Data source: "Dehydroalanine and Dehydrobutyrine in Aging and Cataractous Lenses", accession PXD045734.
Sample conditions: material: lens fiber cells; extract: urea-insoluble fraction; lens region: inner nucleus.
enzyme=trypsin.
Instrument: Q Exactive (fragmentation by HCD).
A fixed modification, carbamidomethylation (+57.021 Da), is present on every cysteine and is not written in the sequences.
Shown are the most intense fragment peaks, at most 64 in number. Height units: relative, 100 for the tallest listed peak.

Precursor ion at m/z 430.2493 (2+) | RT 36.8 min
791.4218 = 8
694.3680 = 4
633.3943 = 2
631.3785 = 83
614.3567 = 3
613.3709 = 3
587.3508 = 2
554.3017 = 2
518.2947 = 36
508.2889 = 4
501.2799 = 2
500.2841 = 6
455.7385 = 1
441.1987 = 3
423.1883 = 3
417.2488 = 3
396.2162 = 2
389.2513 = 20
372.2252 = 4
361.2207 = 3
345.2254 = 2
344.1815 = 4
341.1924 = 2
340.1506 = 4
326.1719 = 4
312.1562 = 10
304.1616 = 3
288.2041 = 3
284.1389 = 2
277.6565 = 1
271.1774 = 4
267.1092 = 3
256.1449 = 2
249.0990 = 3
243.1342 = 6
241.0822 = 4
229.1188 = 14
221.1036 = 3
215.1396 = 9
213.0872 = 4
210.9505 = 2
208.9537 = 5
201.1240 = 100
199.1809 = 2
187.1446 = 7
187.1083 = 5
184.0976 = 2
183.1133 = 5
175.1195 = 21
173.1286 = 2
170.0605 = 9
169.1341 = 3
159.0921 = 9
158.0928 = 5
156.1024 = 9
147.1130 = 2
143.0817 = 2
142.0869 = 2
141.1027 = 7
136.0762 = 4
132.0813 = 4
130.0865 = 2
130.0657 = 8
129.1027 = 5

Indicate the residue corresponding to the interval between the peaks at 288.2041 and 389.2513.
The residue matching the gap of 101.0472 is threonine (T), residue mass 101.0477.

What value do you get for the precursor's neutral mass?
With 1.00728 as the proton mass, (m/z − 1.00728) × 2 = 858.484 Da.

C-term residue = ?
Arginine, R.

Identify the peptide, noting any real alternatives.
DILETIR, 99%

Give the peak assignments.
175.1195: y1 +R
288.2041: y2 +I
389.2513: y3 +T
518.2947: y4 +E
631.3785: y5 +L
229.1188: b2 +DI
158.0928: y1-NH3
271.1774: y2-NH3
372.2252: y3-NH3
500.2841: y4-H2O
613.3709: y5-H2O
614.3567: y5-NH3
201.1240: a2
187.1446: int TI-CO
215.1396: int TI
243.1342: int LE
326.1719: int LET-H2O
344.1815: int LET

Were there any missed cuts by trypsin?
No missed sites.

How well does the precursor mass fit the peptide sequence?
The expected m/z is 430.2478, making the error +3.4 ppm.

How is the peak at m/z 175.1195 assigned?
At m/z 175.1195: y1, corresponding to the last residue (R), charge 1+.

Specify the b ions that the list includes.
b2.